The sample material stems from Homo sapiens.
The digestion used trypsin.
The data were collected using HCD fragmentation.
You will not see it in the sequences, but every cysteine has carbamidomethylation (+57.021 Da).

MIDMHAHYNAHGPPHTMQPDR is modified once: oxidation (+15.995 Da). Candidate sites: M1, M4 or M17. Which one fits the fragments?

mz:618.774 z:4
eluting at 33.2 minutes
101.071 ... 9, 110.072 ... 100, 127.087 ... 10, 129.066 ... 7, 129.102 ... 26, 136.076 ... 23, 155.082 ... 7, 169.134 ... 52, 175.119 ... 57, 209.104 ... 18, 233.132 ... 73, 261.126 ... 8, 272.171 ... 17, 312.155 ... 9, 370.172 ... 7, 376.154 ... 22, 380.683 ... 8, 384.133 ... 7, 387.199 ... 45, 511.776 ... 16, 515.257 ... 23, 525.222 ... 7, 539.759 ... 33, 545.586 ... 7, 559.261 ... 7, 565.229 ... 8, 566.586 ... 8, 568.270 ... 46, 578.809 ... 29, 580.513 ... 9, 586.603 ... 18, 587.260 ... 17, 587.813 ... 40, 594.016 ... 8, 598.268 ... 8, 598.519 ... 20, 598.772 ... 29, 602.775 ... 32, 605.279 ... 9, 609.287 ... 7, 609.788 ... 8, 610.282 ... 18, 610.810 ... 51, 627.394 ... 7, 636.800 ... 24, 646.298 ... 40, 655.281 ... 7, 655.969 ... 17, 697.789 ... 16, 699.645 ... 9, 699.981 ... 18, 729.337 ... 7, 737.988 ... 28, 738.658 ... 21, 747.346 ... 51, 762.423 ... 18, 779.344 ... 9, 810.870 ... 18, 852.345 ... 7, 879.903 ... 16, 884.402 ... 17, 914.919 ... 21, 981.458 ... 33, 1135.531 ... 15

The site of modification is M1; the peptide is M[Oxidation]IDMHAHYNAHGPPHTMQPDR. With the modification on M1 there is a fit to b3 at 376.154, y18 3+ at 699.645 and y19 3+ at 737.988; with it on M4 there is not. Evidence: y10 2+ at 568.270, y5 at 646.298 and y6 at 747.346. Fits M1. Does not fit M17.

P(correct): 98%
Peaks accounted for:
101.071 → Q immonium
110.072 → H immonium
127.087 → internal GP-CO
136.076 → Y immonium
155.082 → internal GP
175.119 → y1
209.104 → internal HA
233.132 → a2
261.126 → b2
312.155 → b3-CH4SO
370.172 → y3-NH3
376.154 → b3
384.133 → internal DMH
387.199 → y3
515.257 → y4
539.759 → y9 2+
559.261 → y10-H2O 2+
565.229 → b9 2+
568.270 → y10 2+
586.603 → y15 3+
602.775 → prec-CH4SO 4+
610.282 → y16 3+
636.800 → y11 2+
646.298 → y5
655.969 → y17 3+
697.789 → b12 2+
699.645 → y18 3+
699.981 → y18 3+ isotope
729.337 → y13 2+
737.988 → y19 3+
747.346 → y6
810.870 → y14 2+
852.345 → b7
884.402 → y7
914.919 → y16 2+
981.458 → y8
1135.531 → y10